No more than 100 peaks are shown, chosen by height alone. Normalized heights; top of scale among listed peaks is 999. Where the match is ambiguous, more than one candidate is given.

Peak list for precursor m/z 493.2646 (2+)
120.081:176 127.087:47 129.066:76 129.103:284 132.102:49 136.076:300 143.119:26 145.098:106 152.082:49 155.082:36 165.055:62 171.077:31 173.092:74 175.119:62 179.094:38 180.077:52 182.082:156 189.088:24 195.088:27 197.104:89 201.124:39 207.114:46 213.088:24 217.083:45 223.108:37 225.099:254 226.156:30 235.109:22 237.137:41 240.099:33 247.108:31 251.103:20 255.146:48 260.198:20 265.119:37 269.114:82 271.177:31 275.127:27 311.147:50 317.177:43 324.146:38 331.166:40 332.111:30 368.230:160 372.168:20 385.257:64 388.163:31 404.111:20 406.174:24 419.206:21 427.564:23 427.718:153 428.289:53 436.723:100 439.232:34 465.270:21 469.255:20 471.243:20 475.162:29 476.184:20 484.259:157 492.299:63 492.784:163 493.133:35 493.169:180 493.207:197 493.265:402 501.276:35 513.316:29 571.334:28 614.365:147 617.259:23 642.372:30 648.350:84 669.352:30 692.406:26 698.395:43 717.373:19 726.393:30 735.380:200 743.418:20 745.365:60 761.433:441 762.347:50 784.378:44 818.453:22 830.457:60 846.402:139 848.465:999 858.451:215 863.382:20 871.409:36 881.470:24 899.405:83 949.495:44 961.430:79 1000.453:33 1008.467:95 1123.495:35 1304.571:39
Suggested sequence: HSFTQPRL - 99%
Modifications: none | Precursor mass error: +0.5 ppm | Cleavages seen: 6 of 7 | Precursor neutral mass: 984.515 Da
Assignments: 132.102: y(1); 385.257: y(3); 513.316: y(4); 614.365: y(5); 761.433: y(6); 848.465: y(7); 225.099: b(2); 372.168: b(3); 427.718: b(7) 2+; 271.177: y(2)-NH3; 368.230: y(3)-NH3; 743.418: y(6)-H2O; 830.457: y(7)-H2O; 419.206: b(7)-NH3 2+; 197.104: a(2); 484.259: parent-H2O 2+; 493.265: parent 2+; 207.114: internal SF-CO; 235.109: internal SF; 120.081: imm F

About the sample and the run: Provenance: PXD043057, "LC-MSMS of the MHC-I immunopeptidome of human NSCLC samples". The origin of the sample is Homo sapiens. Experimental condition: material: lung tumor tissue; clinical group: non-small cell lung carcinoma; extract: MHC class I immunoprecipitation (W6/32), eluted peptides. Data were acquired on peptides that had not been treated with a protease. Acquisition was done on orbitrap.